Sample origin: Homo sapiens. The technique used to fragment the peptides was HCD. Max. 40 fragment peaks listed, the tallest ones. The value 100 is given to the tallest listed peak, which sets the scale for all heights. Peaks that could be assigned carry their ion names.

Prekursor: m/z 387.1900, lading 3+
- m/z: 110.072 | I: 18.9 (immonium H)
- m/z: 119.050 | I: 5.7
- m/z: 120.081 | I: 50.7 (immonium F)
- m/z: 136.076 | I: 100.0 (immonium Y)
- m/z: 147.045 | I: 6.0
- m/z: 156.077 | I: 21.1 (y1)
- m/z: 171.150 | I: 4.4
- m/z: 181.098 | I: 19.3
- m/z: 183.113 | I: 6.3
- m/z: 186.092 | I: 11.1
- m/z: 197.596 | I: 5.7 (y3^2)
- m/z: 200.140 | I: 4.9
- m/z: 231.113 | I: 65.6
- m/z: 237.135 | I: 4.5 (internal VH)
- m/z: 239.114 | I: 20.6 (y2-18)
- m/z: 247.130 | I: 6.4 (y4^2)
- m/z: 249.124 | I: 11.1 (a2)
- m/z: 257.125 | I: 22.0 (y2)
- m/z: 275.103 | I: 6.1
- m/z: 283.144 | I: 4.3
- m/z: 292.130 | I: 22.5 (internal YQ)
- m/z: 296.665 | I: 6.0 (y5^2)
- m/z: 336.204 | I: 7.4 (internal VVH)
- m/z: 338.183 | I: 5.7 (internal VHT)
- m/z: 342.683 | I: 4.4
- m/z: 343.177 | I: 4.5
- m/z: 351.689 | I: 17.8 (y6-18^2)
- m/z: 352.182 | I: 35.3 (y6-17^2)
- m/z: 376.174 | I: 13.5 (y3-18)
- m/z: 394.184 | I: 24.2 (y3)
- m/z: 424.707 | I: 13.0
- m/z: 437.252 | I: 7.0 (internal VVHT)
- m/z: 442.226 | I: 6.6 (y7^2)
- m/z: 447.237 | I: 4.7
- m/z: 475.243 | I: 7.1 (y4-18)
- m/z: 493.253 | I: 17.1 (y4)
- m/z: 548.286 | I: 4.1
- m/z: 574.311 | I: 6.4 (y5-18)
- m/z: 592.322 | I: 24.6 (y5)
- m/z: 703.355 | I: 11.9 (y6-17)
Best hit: EFYQVVHTH (firm)
Source protein: Inositol polyphosphate-5-phosphatase A (INPP5A, Q14642)
Protein positions: 36-44